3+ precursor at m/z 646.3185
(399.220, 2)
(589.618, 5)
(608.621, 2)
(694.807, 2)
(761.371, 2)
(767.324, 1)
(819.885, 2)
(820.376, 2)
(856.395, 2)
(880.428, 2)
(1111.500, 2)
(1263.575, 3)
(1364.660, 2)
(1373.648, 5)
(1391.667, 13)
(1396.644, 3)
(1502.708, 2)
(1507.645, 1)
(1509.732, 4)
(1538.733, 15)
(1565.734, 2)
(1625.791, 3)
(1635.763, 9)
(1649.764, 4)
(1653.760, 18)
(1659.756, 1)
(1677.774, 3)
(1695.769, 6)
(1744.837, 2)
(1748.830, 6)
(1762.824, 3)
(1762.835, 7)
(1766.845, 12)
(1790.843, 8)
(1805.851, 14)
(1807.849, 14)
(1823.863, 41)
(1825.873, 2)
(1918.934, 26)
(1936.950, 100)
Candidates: not identified
Precursor neutral mass: 1935.934 Da

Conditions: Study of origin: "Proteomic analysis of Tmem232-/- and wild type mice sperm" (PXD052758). Source species: Mus musculus. Sample conditions: material: sperm from caudal epididymis; time: 8 weeks old; multiplexed genotypes: Tmem232 knockout and wild type. Cleaved with trypsin. MS used: timsTOF Pro. Charge deconvolution was applied to those fragments whose charge was readable.